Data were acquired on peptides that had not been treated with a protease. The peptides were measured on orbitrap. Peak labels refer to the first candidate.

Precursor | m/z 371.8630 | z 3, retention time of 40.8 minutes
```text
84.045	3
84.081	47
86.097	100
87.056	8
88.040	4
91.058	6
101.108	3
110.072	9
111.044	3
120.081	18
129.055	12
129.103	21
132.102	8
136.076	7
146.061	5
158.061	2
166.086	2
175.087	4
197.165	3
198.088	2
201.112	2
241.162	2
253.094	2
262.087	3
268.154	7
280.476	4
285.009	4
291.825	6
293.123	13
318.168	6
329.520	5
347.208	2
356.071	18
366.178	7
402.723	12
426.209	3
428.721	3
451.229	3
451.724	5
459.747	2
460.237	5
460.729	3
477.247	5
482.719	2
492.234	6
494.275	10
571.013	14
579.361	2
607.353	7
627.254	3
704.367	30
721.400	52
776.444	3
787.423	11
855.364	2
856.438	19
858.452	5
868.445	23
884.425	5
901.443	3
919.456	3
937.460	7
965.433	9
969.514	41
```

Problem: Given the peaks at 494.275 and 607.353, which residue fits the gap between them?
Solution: Difference 113.078, in line with leucine or isoleucine (L/I) (residue mass 113.084).

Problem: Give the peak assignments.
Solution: 132.102 [y1 +L], 494.275 [b4], 607.353 [b5 +I], 721.400 [b6 +N], 868.445 [b7 +M(ox)], 855.364 [y7-NH3], 477.247 [b4-NH3], 704.367 [b6-NH3], 426.209 [b7-NH3++], 965.433 [b8-NH3], 101.108 [a1], 579.361 [a5], 253.094 [int(DH)], 262.087 [int(NM(ox))], 366.178 [int(LDH)], 84.081 [Imm-K-NH3], 86.097 [Imm-L/I], 87.056 [Imm-N], 88.040 [Imm-D], 110.072 [Imm-H]

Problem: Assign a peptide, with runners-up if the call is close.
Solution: KLDHINM(ox)NL, probability 99%

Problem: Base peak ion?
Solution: m/z 86.097 is identified as Imm-L/I, representing the immonium ion of leucine or isoleucine.